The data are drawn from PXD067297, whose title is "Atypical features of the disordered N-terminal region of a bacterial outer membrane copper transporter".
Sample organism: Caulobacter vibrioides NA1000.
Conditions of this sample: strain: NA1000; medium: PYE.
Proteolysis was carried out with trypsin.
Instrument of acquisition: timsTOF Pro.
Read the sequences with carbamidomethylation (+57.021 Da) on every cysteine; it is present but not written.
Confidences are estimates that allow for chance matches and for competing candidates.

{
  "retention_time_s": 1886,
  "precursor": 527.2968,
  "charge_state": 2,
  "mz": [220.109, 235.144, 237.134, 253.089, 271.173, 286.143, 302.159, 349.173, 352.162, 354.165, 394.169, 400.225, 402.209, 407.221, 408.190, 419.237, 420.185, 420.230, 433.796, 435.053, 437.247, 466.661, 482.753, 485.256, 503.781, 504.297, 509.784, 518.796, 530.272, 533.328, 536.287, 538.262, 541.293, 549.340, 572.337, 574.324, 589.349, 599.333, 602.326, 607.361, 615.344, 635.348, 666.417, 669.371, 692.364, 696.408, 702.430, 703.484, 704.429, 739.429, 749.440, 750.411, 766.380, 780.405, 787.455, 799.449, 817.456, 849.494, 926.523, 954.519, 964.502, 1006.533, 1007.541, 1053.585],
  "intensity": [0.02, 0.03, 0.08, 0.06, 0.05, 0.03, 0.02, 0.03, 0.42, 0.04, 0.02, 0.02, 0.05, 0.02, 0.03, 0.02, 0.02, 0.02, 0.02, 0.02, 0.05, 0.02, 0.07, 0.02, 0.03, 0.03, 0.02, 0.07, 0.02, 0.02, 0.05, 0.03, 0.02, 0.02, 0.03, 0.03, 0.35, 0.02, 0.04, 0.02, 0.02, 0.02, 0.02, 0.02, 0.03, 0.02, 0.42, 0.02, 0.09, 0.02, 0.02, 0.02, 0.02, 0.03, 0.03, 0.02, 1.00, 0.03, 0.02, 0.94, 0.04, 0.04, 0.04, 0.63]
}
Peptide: VHDIGLMLR
Match confidence: 95%
Mods: none | Elemental formula: C46H80N14O12S | Theoretical neutral mass: 1052.5801 Da | Residues the ladder does not order: G5-L6, L8-R9
Explained peaks: 419.237 y3 +MLR; 589.349 y5 +GL; 702.430 y6 +I; 817.456 y7 +D; 954.519 y8 +H; 237.134 b2 +VH; 352.162 b3 +D; 635.348 b6 +IGL; 766.380 b7 +M; 271.173 y2-17; 799.449 y7-18; 400.225 y7-18(2+); 1053.585 precursor